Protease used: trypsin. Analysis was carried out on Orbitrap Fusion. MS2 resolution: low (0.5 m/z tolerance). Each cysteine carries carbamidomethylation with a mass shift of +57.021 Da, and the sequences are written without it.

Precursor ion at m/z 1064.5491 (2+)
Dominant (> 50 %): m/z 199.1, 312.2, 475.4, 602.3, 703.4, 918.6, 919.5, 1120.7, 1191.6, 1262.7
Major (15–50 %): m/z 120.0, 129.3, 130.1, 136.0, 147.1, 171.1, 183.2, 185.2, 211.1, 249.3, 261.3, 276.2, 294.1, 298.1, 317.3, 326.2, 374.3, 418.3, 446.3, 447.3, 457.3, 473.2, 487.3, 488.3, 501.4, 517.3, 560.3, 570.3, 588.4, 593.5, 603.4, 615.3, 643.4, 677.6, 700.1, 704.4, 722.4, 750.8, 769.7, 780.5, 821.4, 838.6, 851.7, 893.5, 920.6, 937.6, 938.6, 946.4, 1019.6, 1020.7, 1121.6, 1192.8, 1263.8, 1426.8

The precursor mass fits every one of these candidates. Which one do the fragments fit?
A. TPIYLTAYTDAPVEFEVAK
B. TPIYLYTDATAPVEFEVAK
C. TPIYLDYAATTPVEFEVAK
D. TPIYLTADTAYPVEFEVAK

It's C: TPIYLDYAATTPVEFEVAK.

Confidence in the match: 99%
Annotation: 147.1 = y1; 317.3 = y3; 446.3 = y4; 593.5 = y5; 722.4 = y6; 821.4 = y7; 918.6 = y8; 1019.6 = y9; 1120.7 = y10; 1191.6 = y11; 1262.7 = y12; 199.1 = b2; 312.2 = b3; 475.4 = b4; 588.4 = b5; 703.4 = b6; 937.6 = b8; 501.4 = y9-H2O²⁺; 294.1 = b3-H2O; 457.3 = b4-H2O; 570.3 = b5-H2O; 171.1 = a2; 447.3 = a4; 560.3 = a5; 120.0 = immonium F; 136.0 = immonium Y; 704.4 = b6 isotope; 919.5 = y8 isotope; 1121.6 = y10 isotope; 1192.8 = y11 isotope; 1263.8 = y12 isotope